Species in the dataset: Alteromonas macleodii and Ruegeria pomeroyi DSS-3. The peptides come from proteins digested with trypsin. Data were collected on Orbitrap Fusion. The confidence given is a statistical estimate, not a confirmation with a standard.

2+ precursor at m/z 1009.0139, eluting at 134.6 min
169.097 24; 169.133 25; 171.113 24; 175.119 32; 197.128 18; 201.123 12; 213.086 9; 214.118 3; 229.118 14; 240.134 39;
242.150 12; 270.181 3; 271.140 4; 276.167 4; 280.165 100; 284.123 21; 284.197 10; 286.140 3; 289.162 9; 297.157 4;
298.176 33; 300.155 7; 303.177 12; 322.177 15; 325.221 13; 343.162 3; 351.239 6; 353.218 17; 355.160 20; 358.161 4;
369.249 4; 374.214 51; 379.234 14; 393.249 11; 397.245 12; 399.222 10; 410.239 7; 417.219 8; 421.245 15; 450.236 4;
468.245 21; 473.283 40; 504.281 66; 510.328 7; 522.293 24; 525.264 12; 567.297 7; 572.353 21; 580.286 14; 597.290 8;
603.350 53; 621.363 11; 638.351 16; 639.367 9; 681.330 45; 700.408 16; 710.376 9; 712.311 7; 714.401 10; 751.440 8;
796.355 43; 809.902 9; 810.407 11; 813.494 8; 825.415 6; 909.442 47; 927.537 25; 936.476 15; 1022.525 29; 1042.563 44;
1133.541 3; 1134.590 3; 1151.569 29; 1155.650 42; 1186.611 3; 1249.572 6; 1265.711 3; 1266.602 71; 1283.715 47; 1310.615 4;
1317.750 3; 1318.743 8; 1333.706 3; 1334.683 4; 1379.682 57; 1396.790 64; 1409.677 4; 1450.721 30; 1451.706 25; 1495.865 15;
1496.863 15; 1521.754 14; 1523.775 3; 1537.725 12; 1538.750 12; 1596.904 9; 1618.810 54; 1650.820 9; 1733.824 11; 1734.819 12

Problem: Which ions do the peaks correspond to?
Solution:
175.119 y1 +R
289.162 y2 +N
417.219 y3 +Q
580.286 y4 +Y
681.330 y5 +T
796.355 y6 +D
909.442 y7 +I
1022.525 y8 +I
1151.569 y9 +E
1266.602 y10 +D
1379.682 y11 +L
1450.721 y12 +A
1521.754 y13 +A
1618.810 y14 +P
809.902 y14^2
1733.824 y15 +D
171.113 b2 +GL
284.197 b3 +I
399.222 b4 +D
638.351 b7 +PAA
751.440 b8 +L
1249.572 y10-NH3
240.134 int PAA
284.123 int DPA
300.155 int ALD
353.218 int PAAL
355.160 int DPAA
358.161 int LDE
468.245 int PAALD
597.290 int PAALDE
810.407 y14^2 isotope
1734.819 y15 isotope

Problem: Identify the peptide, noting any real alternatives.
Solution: GLIDPAALDEIIDTYQNR
Match probability: 99%

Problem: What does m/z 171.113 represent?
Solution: m/z 171.113 is b2: the first 2 residues (GL), charge 1+.

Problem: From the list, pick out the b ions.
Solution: b2, b3, b4, b7 and b8.

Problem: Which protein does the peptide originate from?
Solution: nitrile hydratase (nthA, Q5LTU8, Ruegeria pomeroyi), residues 32 to 49.